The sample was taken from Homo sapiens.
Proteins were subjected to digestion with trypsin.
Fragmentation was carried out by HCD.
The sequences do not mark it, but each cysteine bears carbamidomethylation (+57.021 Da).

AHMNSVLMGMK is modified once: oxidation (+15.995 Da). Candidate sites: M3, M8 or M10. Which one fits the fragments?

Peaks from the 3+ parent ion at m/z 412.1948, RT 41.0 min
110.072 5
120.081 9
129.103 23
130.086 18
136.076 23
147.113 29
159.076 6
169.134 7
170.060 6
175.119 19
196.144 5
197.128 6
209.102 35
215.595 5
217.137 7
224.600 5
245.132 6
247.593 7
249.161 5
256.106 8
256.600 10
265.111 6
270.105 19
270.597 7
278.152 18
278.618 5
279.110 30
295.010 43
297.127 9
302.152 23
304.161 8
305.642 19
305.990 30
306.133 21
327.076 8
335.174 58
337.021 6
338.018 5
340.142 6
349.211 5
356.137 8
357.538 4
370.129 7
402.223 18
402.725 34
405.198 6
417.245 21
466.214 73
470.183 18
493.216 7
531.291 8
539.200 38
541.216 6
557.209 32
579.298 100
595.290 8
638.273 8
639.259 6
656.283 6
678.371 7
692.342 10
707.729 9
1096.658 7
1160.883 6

Result: site M3, AHM(ox)NSVLMGMK. It is M3, and not M8, that fits y4 at 466.214, b5 at 557.209 and y5 at 579.298. Ion evidence (y3 at 335.174, y4 at 466.214 and y5 at 579.298) fits M3, not M10.

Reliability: confident
Fragment assignments:
- 579.298: y5
- 466.214: y4
- 335.174: y3
- 539.200: b5-H2O
- 209.102: b2
- 557.209: b5
- 279.110: b5^2
- 147.113: y1
- 302.152: int. LMG
- 129.103: y1-H2O
- 270.105: b5-H2O^2
- 130.086: y1-NH3
- 470.183: b4
- 278.152: y2
- 356.137: b3
- 638.273: b6-H2O
- 678.371: y6
- 217.137: int. LM-CO
- 493.216: b5-CH4SO
- 270.597: b5-NH3^2
- 639.259: b6-NH3
- 656.283: b6
- 245.132: int. LM
- 110.072: imm(H)